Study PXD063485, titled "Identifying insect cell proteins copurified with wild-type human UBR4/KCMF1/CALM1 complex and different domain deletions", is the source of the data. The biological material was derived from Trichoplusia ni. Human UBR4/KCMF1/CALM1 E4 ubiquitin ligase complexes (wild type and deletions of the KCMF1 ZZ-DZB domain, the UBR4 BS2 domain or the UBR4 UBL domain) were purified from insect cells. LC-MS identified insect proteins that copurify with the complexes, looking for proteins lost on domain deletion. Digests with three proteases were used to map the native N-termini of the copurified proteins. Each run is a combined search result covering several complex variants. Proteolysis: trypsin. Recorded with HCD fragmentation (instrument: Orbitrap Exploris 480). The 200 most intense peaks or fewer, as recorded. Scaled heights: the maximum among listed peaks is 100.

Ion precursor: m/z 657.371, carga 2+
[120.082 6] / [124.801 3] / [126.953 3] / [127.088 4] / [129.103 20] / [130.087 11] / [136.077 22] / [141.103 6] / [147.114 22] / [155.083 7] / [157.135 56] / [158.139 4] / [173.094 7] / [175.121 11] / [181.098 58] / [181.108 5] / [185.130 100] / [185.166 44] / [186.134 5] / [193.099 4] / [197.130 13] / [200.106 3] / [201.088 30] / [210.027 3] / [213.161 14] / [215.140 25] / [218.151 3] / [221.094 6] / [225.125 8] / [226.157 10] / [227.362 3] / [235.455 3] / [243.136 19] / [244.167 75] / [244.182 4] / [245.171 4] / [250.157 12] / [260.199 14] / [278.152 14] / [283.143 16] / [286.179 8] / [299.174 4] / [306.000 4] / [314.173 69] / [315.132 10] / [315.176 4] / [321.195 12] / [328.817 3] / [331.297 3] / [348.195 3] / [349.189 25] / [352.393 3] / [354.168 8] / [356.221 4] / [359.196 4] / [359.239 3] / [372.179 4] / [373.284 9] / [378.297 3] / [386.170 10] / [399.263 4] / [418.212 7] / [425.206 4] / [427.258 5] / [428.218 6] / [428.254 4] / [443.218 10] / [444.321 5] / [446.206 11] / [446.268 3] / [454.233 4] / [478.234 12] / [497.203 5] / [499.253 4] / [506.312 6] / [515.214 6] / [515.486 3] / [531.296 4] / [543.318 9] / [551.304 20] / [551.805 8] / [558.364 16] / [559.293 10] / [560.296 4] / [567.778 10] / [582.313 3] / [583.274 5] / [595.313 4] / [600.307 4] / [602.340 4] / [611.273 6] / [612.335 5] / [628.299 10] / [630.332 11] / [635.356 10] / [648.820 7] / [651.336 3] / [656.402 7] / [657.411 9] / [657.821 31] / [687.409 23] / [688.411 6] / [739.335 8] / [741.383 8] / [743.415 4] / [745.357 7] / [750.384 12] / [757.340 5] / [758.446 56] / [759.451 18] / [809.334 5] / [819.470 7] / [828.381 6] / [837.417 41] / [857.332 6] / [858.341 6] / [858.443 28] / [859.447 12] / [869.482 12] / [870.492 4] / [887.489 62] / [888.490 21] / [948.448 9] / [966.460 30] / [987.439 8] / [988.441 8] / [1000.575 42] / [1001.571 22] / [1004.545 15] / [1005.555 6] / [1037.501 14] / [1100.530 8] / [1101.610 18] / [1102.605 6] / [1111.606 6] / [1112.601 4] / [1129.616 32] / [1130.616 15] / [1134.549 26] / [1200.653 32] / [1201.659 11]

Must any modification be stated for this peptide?
The answer is no.

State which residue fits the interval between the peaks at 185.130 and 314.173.
The distance between the peaks is 129.043, which fits the residue mass of glutamate (E), 129.043.

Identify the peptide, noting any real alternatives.
IAELEAENALLK
P(correct): 99%

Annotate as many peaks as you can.
y_1 = 147.11, y_2 = 260.20, y_3 = 373.28, y_4 = 444.32, y_5 = 558.36, y_6 = 687.41, y_7 = 758.45, y_8 = 887.49, y_9 = 1000.58, y_10 = 1129.62, y_11 = 1200.65, b_2 = 185.13, b_3 = 314.17, b_4 = 427.26, y_1-H2O = 129.10, y_1-NH3 = 130.09, y_8-H2O = 869.48, y_10-H2O = 1111.61, a_2 = 157.14, a_3 = 286.18, a_4 = 399.26, internal NAL = 299.17, internal AEN = 315.13, internal ELE-H2O = 354.17, internal ELE = 372.18, internal AENA = 386.17, internal ENAL = 428.22, internal AELE = 443.22, a_2 13C = 158.14, b_2 13C = 186.13, b_3 13C = 315.18, y_6 13C = 688.41, y_7 13C = 759.45, y_8-H2O 13C = 870.49, y_8 13C = 888.49, y_9 13C = 1001.57, y_10-H2O 13C = 1112.60, y_10 13C = 1130.62, y_11 13C = 1201.66

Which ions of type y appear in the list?
y1, y2, y3, y4, y5, y6, y7, y8, y9, y10 and y11.

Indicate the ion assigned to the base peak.
m/z: 185.130 | Ion: b_2 | Description: the first 2 residues (IA), charge 1+